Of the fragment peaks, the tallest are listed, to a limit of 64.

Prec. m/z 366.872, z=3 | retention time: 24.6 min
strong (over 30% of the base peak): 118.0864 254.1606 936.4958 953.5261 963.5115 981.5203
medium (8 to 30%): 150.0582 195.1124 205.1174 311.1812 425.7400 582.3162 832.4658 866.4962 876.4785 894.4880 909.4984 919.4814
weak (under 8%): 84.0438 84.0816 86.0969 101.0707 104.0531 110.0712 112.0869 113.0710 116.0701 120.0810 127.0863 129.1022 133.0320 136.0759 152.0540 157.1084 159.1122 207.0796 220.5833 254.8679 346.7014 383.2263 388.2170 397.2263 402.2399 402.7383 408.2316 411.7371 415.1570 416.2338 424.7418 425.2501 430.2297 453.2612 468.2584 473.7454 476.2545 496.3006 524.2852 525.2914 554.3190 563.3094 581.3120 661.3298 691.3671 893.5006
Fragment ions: 953.5261 a_9, 254.1606 b_2, 118.0864 y_1, 963.5115 b_9-H2O, 981.5203 b_9, 876.4785 b_8-H2O, 866.4962 a_8, 894.4880 b_8, 311.1812 b_3, 205.1174 y_2, 563.3094 y_5, 84.0438 imm(Q-NH3), 346.7014 b_6^2, 691.3671 y_6, 408.2316 b_4, 397.2263 b_7^2, 112.0869 imm(R-NH3), 101.0707 imm(Q), 388.2170 b_7-H2O^2
Suggested sequence: RPGPQRTTSV [0.99]
PTMs: none
Molecular formula: C45H79N17O15
Monoisotopic mass: 1097.5942 Da
Explained intensity: 59%
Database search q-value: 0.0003
Source protein: E3 ubiquitin-protein ligase DTX1 (DTX1, Q86Y01)
Taxon: Homo sapiens
Observed mass: 1097.594 Da
Order not shown by the fragments: R1-P2

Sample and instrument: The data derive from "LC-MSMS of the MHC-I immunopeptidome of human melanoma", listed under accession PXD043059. organism=Homo sapiens. Enzyme field: none; sample not digested. MS used: orbitrap.